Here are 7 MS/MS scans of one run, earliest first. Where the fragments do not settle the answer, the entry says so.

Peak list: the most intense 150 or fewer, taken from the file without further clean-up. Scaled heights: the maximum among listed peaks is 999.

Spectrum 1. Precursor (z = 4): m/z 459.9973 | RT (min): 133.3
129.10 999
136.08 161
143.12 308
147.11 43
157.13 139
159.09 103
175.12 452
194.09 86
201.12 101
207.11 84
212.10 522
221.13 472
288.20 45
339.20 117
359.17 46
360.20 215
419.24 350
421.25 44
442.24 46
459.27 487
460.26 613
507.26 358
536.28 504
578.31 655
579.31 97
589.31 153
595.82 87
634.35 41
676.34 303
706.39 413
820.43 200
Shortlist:
1) RVADFSFELPDSLIAR isolated at M+1, probability 0.75
2) something else, probability 0.25
Fragment ions: y1 (175.12); b6 (676.34); b5 (589.31); b4 (442.24)

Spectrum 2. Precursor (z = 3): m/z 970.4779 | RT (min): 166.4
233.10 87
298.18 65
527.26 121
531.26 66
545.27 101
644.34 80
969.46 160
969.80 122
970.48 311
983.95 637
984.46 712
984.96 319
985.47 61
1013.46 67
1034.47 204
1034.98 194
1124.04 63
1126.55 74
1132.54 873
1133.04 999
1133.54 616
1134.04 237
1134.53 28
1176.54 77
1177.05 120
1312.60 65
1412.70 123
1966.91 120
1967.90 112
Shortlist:
1) TMIAAGVPVTPGTEGNVADIHEALSEGDR isolated at M+2, probability 0.90
Protein's organism: Pseudomonas putida
Residues whose order the peaks leave open: T1-M2, I3-G6, P8-V9, P11-V17, A18-D19, H21-R29
Fragment ions: y22^2 M+1 (1133.04); y22^2 (1132.54); y19^2 M+1 (984.46); y19^2 (983.95); y22^2 M+2 (1133.54); y19^2 M+2 (984.96); y22^2 M+3 (1134.04); y20^2 (1034.47); y20^2 M+1 (1034.98); prec^3 (969.80); b6-H2O (527.26); y19 (1966.91); y19 M+1 (1967.90); b6 (545.27); b2 (233.10); b7 (644.34); y10 (1126.55); y9 (1013.46); internal PVT (298.18); y12 (1312.60); y19^2 M+3 (985.47)

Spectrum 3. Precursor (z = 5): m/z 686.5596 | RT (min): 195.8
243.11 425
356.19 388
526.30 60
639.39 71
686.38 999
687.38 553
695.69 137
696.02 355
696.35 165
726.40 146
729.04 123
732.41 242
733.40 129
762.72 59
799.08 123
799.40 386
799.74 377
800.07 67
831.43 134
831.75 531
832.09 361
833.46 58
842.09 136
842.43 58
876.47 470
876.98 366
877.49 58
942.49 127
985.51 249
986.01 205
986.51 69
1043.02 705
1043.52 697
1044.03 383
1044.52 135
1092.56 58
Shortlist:
1) NQLVALFTQQTVDSMSNVEAKEHLRQEALK isolated at M+1, probability 0.90
Protein's organism: Pseudomonas putida
Residues whose order the peaks leave open: N1-Q2, V4-A5, F7-T11, S14-M15, S16-V18, E19-K30
Fragment ions: y18^2 (1043.02); y18^2 M+1 (1043.52); y15^2 (876.47); b2 (243.11); b3 (356.19); y18^2 M+2 (1044.03); y15^2 M+1 (876.98); y17^2 (985.51); y17^2 M+1 (986.01); y12^2 (726.40); y18^3 (695.69); b6 (639.39); y17^2 M+2 (986.51); b5 (526.30); y19^2 (1092.56)

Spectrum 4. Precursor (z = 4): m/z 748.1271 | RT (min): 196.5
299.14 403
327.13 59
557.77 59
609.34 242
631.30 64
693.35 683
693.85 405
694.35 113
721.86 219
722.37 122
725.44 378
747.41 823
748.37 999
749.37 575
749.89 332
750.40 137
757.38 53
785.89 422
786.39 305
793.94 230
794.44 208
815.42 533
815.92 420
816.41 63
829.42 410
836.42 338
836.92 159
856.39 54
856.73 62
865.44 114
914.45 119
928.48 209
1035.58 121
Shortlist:
1) SSGFVYYVSVAGVTGAGSATTEHVTEAIAR isolated at M+2, probability 0.60
2) something else, probability 0.40
Fragment ions: y13^2 (693.35); y16^2 (785.89); y13^2 M+1 (693.85); y17^2 (836.42); y16^2 M+1 (786.39); y14^2 (721.86); y17^2 M+1 (836.92); y14^2 M+1 (722.37); y19^2 (914.45); y13^2 M+2 (694.35); y15^2 (757.38)

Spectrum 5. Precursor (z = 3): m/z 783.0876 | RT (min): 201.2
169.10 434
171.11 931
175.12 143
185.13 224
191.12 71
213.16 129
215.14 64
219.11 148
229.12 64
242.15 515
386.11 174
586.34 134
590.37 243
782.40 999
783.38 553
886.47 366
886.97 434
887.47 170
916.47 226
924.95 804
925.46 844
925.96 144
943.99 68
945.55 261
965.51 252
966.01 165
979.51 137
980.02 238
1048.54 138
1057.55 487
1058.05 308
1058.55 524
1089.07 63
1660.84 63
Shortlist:
1) VAAFANIDEDELIQLNPAFKK isolated at M+1, probability 0.90
Protein's organism: Pseudomonas putida
Residues whose order the peaks leave open: V1-A2, I7-I13, Q14-N16, P17-K21
Fragment ions: b2 (171.11); b3 (242.15); y15^2 (886.97); y8 (945.55); y5 (590.37); y15^2 M+1 (887.47); y17^2 (979.51); y16^2 (943.99)

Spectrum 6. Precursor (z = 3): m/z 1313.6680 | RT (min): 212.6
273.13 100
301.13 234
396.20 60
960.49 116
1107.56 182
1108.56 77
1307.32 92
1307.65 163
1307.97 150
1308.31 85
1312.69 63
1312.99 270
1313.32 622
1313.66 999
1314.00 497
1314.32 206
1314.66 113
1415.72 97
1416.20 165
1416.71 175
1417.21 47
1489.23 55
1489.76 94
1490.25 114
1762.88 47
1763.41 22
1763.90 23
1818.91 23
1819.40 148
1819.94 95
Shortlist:
1) HYLGLNYVFPIASDQSLTLDFNGYKSDINNKYVK isolated at M+2, probability 0.25
2) HYLGLNYVFPIASDQSLTLDFN(+0.98)GYKSDINNKYVK isolated at M+1, probability 0.20
3) something else, probability 0.55
Fragment ions under the best match: prec^3 M+2 (1313.66); prec^3 M+1 (1313.32); prec^3 M+3 (1314.00); prec^3 (1312.99); b2 (301.13); b9 (1107.56); prec-NH3^3 M+1 (1307.65); y32^2 M+1 (1819.40); b8 (960.49); a2 (273.13); y25^2 (1415.72); prec-NH3^3 (1307.32); b3-H2O (396.20); y26^2 (1489.23); y32^2 (1818.91)

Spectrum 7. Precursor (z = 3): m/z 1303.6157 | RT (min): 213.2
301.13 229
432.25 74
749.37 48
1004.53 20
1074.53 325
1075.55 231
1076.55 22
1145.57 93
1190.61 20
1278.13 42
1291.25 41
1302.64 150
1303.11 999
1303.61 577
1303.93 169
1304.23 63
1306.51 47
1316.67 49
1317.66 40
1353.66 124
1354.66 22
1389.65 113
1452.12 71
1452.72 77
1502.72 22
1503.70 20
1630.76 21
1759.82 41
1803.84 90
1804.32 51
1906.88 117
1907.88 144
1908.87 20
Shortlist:
1) YHGYDNEQEAVMDVVN(+0.98)GKADAFVYDAPYNVVAVDK isolated at M+2, probability 0.40
2) YHGYDNEQEAVMDVVNGKADAFVYDAPYNVVAVDK isolated at M+3, probability 0.20
3) something else, probability 0.40
Fragment ions under the best match: b2 (301.13); y12 (1353.66); y33^2 (1803.84); y13 (1452.72); y4 (432.25); b26^2 (1452.12); b11 (1306.51); y12 M+1 (1354.66); y11 (1190.61); y9 (1004.53)

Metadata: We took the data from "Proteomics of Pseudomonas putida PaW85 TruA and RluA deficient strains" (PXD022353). The sample comes from Pseudomonas putida KT2440. Sample conditions: strain: PaW85 (KT2440 isogenic); material: whole cells; genotype: truA deletion; medium: M9 glucose + casamino acids; time: mid-log phase. Protease for the digest: trypsin. The mass spectrometer used for acquisition was LTQ Orbitrap XL.